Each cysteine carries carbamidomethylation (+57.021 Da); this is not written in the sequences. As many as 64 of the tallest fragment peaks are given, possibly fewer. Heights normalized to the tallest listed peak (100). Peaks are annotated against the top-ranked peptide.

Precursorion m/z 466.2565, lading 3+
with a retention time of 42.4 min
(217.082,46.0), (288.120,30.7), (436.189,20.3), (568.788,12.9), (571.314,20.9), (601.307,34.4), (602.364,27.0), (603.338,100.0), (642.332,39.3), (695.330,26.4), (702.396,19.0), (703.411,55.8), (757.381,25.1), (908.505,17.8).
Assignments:
| m/z | ion |
|---|---|
| 603.338 | y4+ |
| 702.396 | y5+ |
| 568.788 | y9++ |
| 642.332 | y10++ |
| 695.330 | b6+ |
| 217.082 | int. SE |
Call: LFSEAFVYHKR, 90%
Bond coverage: 4 of 10
Precursor neutral mass: 1395.748 Da
Stretches of unproven order: S3-F6, Y8-R11

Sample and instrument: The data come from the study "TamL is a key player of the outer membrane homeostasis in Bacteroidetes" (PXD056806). Biological source: Flavobacterium johnsoniae. Conditions of this sample: medium: CYE medium. The digest was prepared with trypsin. Run on timsTOF Pro.